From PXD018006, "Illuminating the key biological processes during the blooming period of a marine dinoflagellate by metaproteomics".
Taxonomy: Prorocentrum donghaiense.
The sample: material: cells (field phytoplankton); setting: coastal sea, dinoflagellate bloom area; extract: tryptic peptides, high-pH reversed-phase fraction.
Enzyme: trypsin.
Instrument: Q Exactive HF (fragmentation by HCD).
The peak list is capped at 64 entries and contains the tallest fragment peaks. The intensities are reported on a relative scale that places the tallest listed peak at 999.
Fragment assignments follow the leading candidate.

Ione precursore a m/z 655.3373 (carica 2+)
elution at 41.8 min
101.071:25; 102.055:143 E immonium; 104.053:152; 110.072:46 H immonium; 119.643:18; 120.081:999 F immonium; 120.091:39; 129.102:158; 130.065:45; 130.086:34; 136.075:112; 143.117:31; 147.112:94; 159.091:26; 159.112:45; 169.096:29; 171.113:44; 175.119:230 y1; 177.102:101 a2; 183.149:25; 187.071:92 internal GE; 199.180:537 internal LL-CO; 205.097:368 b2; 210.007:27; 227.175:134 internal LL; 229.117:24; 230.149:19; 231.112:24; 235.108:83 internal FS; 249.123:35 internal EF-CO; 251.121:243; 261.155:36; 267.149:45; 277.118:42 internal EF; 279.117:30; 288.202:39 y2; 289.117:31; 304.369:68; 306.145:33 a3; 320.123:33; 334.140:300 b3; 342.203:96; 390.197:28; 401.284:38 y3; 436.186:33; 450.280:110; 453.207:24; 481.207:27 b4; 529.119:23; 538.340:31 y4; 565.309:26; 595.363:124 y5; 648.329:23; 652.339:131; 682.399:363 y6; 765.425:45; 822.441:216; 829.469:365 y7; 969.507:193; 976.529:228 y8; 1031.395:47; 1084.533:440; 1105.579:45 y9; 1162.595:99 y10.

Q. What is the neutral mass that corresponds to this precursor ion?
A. 1308.660 Da [(m/z − 1.00728) × 2].

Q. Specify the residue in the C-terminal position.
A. That is arginine (R).

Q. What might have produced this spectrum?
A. FGEFFSGHLLR (prob. 99%)

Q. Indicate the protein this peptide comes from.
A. Fatty acid desaturase domain-containing protein (PCOR1329_LOCUS39282, A0ABN9THY7, Prorocentrum cordatum), residues 425 to 435.

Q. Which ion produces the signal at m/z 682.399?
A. m/z 682.399 is y6: the last 6 residues (SGHLLR), charge 1+.

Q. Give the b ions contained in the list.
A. b2, b3 and b4.

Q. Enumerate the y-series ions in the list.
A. y1, y2, y3, y4, y5, y6, y7, y8, y9 and y10.